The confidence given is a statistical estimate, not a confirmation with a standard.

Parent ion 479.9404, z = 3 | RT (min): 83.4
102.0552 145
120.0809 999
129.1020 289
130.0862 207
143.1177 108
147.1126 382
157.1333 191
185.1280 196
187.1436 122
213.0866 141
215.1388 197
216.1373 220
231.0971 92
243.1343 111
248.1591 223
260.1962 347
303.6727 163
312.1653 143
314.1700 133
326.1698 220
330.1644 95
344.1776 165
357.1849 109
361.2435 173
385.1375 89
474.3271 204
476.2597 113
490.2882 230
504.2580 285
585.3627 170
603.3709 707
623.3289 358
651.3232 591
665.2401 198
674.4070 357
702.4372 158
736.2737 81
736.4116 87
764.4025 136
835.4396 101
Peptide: AREFFLALELTK [0.99]
Mods: none | Chemical formula: C68H108N16O18 | Matched intensity: 76% | Bonds covered: 9 of 11 | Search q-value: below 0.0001 | Neutral mass: 1436.799 Da | Order not fixed by the main ion series: A1-E3
Annotated peaks: 102.0552 [immonium E], 120.0809 [immonium F], 129.1020 [y(1)-H2O], 130.0862 [y(1)-NH3], 147.1126 [y(1)], 157.1333 [internal LA-CO], 185.1280 [internal LA], 187.1436 [internal LT-CO], 215.1388 [internal LT], 243.1343 [internal LE], 248.1591 [y(2)], 314.1700 [internal ALE], 326.1698 [b(5)²⁺], 357.1849 [b(3)], 361.2435 [y(3)], 476.2597 [a(4)], 490.2882 [y(4)], 504.2580 [b(4)], 585.3627 [y(5)-H2O], 603.3709 [y(5)], 623.3289 [a(5)], 651.3232 [b(5)], 674.4070 [y(6)], 736.4116 [a(6)], 764.4025 [b(6)], 835.4396 [b(7)]
Apparently also in the isolation window: FDGTEDAVETIIK (3+, m/z 479.91): 260.1962 [y(2)], 474.3271 [y(4)], 665.2401 [b(6)], 702.4372 [y(6)], 736.2737 [b(7)]

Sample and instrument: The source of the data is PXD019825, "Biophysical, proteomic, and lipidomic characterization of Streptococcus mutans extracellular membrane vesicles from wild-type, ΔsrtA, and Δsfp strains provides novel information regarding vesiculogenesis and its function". Origin (species): Streptococcus mutans serotype C. Experimental condition: material: cytoplasmic membrane; medium: Terleckyj defined medium; genotype: wild type. The enzyme used for digestion was trypsin. MS used: Q Exactive HF.